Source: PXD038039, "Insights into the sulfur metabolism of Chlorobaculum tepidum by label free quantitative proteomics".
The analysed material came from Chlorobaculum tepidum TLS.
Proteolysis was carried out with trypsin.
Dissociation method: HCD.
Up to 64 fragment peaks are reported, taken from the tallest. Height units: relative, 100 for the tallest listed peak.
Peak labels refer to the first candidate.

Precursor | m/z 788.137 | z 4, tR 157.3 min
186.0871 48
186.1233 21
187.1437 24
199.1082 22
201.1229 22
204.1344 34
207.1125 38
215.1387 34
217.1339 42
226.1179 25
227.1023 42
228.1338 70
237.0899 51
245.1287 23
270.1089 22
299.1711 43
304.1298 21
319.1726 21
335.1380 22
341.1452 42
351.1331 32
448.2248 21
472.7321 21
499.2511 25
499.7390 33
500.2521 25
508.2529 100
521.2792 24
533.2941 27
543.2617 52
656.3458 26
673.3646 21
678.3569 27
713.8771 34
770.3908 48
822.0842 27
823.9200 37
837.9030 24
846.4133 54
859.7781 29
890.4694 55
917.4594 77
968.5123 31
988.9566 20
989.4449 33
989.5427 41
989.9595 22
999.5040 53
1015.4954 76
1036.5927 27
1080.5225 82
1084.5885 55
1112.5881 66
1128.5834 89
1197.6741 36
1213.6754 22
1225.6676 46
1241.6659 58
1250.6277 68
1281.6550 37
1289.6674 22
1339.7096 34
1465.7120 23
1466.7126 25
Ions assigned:
a2	207.1125
b3-H2O	304.1298
y3	319.1726
PEN internal	341.1452
y5	543.2617
y6	656.3458
y7	770.3908
y15-NH3++	837.9030
y15++	846.4133
y8	917.4594
y9	1080.5225
y11	1250.6277
y13	1465.7120
y13 13C	1466.7126
Assignment: FSSTQVGKPFMTFPENTGLYFNLSHSGR
Estimated confidence: 90%
Not ruled out: none found
Modifications: none; Molecular formula: C143H209N37O42S; Monoisotopic mass: 3148.5077 Da; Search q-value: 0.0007; Source protein: EntD/Gsp/HetI/Sfp family protein (CT2196, Q8KAG6); Order taken from the database: F1-F13, P14-E15, N16-T17, G18-L19, S24-H25, S26-R28